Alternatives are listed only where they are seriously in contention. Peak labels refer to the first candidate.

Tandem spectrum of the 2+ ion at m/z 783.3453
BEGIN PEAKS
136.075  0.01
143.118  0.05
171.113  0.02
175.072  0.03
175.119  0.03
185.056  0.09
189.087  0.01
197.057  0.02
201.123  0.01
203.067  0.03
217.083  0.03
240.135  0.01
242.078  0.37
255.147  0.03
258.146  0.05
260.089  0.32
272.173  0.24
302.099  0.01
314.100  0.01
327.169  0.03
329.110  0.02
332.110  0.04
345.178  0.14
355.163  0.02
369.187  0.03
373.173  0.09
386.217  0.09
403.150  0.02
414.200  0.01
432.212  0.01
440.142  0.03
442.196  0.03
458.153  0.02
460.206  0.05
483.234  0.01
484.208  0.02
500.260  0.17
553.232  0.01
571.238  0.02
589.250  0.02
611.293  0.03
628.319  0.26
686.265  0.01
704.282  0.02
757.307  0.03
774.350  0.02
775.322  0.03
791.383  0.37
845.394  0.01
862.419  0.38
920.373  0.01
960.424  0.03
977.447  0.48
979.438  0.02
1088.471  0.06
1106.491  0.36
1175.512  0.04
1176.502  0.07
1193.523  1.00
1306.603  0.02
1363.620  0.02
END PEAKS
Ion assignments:
175.119 y1
272.173 y2
386.217 y3
500.260 y4
628.319 y5
791.383 y6
862.419 y7
977.447 y8
1106.491 y9
1193.523 y10
1306.603 y11
1363.620 y12
203.067 b2
260.089 b3
373.173 b4
460.206 b5
589.250 b6
704.282 b7
255.147 y2-NH3
369.187 y3-NH3
483.234 y4-NH3
611.293 y5-NH3
845.394 y7-NH3
960.424 y8-NH3
1088.471 y9-H2O
1175.512 y10-H2O
1176.502 y10-NH3
185.056 b2-H2O
242.078 b3-H2O
355.163 b4-H2O
442.196 b5-H2O
571.238 b6-H2O
686.265 b7-H2O
757.307 b8-H2O
920.373 b9-H2O
175.072 a2
345.178 a4
432.212 a5
774.350 prec-H2O++
143.118 int(GL-CO)
171.113 int(GL)
189.087 int(SE-CO)
201.123 int(LS)
217.083 int(SE)
240.135 int(SGL-H2O)
258.146 int(SGL)
314.100 int(SED-H2O)
332.110 int(SED)
403.150 int(SEDA)
136.075 imm(Y)
ID: DSGLSEDAYQNNPR (prob. 0.99)
Molecular formula: C63H96N20O27
Share of listed intensity explained: 96%
Bonds covered: 12 of 13
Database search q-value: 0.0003
Residues the ladder does not order: D1-S2

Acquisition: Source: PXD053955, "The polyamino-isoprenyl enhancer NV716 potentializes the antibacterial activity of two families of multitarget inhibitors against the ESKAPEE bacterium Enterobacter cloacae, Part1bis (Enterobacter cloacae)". Sampled organism(s): Enterobacter cloacae. Conditions of this sample: strain: ATCC 23355; material: cell lysate; extract: streptavidin enrichment of click-labelled proteins. Peptides were generated by digestion with trypsin. The instrument used was Q Exactive Plus. These are deconvoluted peaks, so an ion of higher charge, the precursor included, can appear at its 1+ m/z.